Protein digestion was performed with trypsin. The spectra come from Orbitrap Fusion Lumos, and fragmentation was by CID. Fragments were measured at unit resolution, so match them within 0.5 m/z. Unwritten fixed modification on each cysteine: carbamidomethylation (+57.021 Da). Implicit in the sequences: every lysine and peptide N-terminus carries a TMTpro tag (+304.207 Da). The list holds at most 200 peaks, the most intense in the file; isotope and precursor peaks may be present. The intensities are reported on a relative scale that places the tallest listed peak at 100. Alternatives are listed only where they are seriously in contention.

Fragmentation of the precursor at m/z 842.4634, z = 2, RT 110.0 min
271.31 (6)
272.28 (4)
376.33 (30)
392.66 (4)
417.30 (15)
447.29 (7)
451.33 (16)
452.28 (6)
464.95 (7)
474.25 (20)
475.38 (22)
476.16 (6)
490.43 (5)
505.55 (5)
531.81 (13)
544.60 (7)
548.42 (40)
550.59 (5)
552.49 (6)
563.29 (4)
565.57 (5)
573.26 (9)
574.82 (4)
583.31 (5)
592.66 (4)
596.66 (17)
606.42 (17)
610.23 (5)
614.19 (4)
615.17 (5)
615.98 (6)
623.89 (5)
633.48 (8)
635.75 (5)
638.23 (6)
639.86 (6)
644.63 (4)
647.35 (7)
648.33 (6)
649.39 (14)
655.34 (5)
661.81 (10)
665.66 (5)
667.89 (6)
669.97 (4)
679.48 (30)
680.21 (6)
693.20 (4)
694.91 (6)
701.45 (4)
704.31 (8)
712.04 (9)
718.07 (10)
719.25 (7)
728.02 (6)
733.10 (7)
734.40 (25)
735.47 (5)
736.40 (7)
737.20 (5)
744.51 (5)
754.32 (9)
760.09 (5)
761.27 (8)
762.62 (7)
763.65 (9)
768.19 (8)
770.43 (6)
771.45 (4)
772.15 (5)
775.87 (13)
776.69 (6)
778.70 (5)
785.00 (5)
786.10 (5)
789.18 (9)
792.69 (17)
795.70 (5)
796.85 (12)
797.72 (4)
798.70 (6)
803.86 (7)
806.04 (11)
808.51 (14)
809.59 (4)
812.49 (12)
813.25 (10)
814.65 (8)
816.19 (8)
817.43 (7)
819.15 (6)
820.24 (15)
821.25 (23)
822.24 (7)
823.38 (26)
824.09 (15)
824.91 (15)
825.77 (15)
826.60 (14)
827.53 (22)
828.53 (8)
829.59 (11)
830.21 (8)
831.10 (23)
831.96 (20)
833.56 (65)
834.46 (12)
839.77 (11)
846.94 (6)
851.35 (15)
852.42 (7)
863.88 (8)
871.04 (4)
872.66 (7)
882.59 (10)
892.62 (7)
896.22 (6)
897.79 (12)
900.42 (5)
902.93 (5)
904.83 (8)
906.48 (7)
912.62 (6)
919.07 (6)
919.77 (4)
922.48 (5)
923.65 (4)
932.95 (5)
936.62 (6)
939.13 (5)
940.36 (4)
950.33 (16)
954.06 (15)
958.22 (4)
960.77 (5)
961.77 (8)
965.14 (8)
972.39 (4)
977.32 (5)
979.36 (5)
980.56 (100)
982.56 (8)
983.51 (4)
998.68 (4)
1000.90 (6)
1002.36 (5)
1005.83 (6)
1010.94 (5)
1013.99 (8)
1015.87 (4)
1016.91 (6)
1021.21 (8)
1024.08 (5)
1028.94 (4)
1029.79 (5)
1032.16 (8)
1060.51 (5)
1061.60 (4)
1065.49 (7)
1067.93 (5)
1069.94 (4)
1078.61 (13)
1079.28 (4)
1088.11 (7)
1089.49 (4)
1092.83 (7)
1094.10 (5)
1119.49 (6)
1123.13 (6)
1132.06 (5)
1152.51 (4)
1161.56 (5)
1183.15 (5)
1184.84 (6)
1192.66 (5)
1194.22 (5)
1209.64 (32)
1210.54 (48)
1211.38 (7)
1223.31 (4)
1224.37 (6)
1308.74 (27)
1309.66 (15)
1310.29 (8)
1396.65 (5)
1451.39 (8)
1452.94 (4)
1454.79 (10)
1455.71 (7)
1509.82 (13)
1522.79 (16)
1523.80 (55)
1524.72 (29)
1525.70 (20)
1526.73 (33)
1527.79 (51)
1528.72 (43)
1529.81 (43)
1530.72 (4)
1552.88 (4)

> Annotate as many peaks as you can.
y3 (474.25) | y5 (704.31) | y6 (851.35) | y8 (1078.61) | y9 (1209.64) | y10 (1308.74) | b1 (376.33) | b2 (475.38) | b3 (606.42) | b4 (734.40) | b6 (980.56) | b8 (1210.54) | b10 (1509.82) | b4 M+1 (735.47) | y6 M+1 (852.42) | b8 M+1 (1211.38) | y10 M+1 (1309.66)

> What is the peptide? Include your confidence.
AVMQVFTEWLR
Est. probability: 0.99
Competing matches: -

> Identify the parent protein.
Integrator complex assembly factor BRAT1 (BRAT1, Q6PJG6), residues 611 to 621.